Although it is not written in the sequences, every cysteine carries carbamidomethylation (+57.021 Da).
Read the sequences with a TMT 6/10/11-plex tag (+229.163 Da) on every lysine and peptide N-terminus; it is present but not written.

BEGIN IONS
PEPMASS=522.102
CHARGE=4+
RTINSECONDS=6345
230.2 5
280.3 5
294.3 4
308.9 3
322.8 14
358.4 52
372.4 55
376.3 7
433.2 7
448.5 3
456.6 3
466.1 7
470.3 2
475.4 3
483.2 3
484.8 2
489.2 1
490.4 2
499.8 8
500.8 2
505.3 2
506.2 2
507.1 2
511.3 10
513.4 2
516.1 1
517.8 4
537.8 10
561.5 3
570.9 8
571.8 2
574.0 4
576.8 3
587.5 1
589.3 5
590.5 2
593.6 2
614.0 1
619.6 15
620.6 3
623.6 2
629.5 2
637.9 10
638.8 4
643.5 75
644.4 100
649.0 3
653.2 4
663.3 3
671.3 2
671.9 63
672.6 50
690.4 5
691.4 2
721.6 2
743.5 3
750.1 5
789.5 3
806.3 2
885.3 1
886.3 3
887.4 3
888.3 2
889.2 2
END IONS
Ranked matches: {"KGVPVKVTNVK": "99%"}
Modified residues: only the fixed ones; Share of listed intensity explained: 54%; Neutral mass: 2084.379 Da; Stretches of unproven order: P4-V5
Matched peaks: 376.3 is y1, 475.4 is y2, 589.3 is y3, 690.4 is y4, 789.5 is y5, 574.0 is y6^2, 671.9 is y8^2, 750.1 is y10^2, 644.4 is b2, 322.8 is b2^2, 743.5 is b3, 372.4 is b3^2, 649.0 is b6^2, 537.8 is b9^3, 358.4 is y1-18, 590.5 is y3 13C, 691.4 is y4 13C

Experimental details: The biological material was derived from Rattus norvegicus. Sample details: strain: Han Wistar (RjHan:WI); time: 12 weeks on diet; diet: CDAA and CSAA animals mixed in one TMT plex. Cleavage enzyme: trypsin. Instrument used: Orbitrap Fusion Lumos. Fragmentation used: CID. MS2 resolution: low (0.5 m/z tolerance).